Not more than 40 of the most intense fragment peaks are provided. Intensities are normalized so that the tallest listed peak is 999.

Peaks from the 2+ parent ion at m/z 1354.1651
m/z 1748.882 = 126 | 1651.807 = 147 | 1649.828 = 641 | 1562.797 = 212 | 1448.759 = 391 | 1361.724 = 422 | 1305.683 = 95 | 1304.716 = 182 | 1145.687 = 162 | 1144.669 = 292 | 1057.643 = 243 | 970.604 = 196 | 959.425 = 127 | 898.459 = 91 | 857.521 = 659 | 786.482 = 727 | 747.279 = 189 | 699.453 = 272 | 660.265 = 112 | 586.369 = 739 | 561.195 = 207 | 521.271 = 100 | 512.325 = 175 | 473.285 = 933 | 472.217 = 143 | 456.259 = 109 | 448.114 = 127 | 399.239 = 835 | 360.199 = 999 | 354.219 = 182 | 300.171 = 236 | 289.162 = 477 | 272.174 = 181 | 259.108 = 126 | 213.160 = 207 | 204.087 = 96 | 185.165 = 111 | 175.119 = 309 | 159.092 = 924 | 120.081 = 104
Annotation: 175.119 y1 +R, 289.162 y2 +N, 360.199 y3 +A, 473.285 y4 +L, 586.369 y5 +L, 699.453 y6 +L, 786.482 y7 +S, 857.521 y8 +A, 970.604 y9 +L, 1057.643 y10 +S, 1144.669 y11 +S, 1361.724 y13 +GC[Carbamidomethyl], 1448.759 y14 +S, 1562.797 y15 +N, 1649.828 y16 +S, 1748.882 y17 +V, 213.160 b2 +VL, 399.239 b3 +W, 512.325 b4 +L, 959.425 b8, 456.259 y4-NH3, 185.165 a2, 272.174 internal LW-CO, 300.171 internal LW, 448.114 internal GDC[Carbamidomethyl]D, 472.217 internal WLGD, 159.092 imm. W
Top candidate: VLWLGDC[Carbamidomethyl]DVSNSGC[Carbamidomethyl]SSLASLLLANR (99%)
PTMs: carbamidomethylation on C7 and carbamidomethylation on C14 | Chemical formula: C114H187N33O39S2 | Error: +1.9 ppm | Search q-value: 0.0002 | Source protein: Ribonuclease inhibitor (RNH1, A0A3Q2GW51) | Residues: 596-620 | Precursor neutral mass: 2706.316 Da

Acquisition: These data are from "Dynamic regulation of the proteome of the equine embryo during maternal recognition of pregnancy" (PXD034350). The sample is from Equus caballus. Conditions of this sample: material: embryo (conceptus). The peptides come from proteins digested with trypsin. The instrument was Q Exactive HF, and the fragmentation method was HCD.